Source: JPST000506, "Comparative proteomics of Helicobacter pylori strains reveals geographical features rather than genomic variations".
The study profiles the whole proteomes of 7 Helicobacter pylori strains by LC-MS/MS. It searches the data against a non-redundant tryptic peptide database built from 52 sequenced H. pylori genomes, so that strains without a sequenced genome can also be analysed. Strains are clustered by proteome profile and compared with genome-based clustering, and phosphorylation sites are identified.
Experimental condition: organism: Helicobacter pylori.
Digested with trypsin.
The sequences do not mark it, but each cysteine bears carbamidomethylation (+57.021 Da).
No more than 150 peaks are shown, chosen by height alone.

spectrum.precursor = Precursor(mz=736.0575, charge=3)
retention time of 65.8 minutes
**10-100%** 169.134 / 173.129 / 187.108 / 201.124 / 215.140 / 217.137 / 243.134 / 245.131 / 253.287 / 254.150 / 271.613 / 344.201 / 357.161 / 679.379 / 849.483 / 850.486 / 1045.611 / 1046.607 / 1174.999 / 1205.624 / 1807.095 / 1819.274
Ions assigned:
mz,ion
679.379,y7
849.483,y9 +GI
1045.611,y11 +PV
1205.624,y12 +C
245.131,b2 +ML
344.201,b3 +V
201.124,y4-NH3(2+)
217.137,a2
215.140,TI internal
254.150,PVG internal
357.161,CPV internal
850.486,y9 M+1
1046.607,y11 M+1
Ranked matches:
* MLVVGAESTICPVGIGGFASIK (prob. 90%)
Molecular formula: C98H164N24O29S2 | Calculated monoisotopic mass: 2205.1537 Da | Backbone bonds with an ion: 6 of 21 | Measured neutral mass: 2205.151 Da | Order taken from the database: M1-L2, V4-I10, P12-V13, G14-I15, G16-K22